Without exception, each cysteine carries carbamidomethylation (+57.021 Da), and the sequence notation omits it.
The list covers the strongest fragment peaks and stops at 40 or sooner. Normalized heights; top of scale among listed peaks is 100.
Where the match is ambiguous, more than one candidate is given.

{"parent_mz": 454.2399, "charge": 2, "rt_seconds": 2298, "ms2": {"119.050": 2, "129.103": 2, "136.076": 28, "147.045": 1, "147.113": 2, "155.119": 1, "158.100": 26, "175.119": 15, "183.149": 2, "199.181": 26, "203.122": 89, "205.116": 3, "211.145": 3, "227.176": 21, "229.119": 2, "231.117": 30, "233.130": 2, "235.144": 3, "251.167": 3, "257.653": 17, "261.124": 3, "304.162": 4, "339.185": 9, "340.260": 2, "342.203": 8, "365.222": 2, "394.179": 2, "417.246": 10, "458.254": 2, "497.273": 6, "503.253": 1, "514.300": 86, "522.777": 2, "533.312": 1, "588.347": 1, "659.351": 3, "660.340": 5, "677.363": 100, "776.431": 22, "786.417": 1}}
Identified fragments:
y1	175.119
y2	304.162
y3	417.246
y4	514.300
y4 2+	257.653
y5	677.363
y5 2+	339.185
y6	776.431
b2	231.117
b3	394.179
y4-NH3	497.273
y5-H2O	659.351
y5-NH3	660.340
a2	203.122
PL-CO internal	183.149
PL internal	211.145
YP-CO internal	233.130
YP internal	261.124
YPLE internal	503.253
immonium Y	136.076
First choice: MVYPLER
Confidence: very strong, 99%
Chemical formula: C41H66N10O11S | Calculated monoisotopic mass: 906.4633 Da | Matched intensity: 80% | Backbone bonds with an ion: 6 of 6 | Species: Homo sapiens | Order not shown by the fragments: none

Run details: Taxonomy: Homo sapiens. How were the ions fragmented? By HCD.